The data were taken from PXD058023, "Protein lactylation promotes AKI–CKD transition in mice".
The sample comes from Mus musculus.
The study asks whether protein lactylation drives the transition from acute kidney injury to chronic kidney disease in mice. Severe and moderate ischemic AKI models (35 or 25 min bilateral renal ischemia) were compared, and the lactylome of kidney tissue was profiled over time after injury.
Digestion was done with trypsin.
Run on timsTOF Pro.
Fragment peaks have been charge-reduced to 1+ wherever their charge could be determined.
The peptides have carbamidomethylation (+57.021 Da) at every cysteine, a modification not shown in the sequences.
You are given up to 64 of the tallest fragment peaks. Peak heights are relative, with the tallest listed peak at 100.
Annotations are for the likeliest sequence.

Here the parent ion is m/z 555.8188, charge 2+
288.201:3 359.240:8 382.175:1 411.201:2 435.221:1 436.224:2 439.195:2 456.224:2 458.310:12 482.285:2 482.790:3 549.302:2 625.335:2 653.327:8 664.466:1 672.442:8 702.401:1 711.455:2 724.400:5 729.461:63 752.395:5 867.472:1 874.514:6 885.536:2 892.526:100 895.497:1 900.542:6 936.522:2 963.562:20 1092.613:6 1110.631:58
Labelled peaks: 288.20 [y2]; 359.24 [y3]; 382.18 [b3]; 411.20 [a4]; 435.22 [internal YGK[+86.0368]]; 439.20 [b4]; 458.31 [y4]; 482.29 [y8^2]; 625.34 [a5]; 653.33 [b5]; 672.44 [y5]; 724.40 [a6]; 729.46 [y6]; 752.40 [b6]; 892.53 [y7]; 936.52 [b8]; 963.56 [y8]; 1110.63 [prec]
Matches: {"FAYGK[+86.0368]VALR": 0.90}
Calculated mass: 1109.6233 Da
Mass error: -0.3 ppm
Measured neutral mass: 1109.623 Da
Order taken from the database: none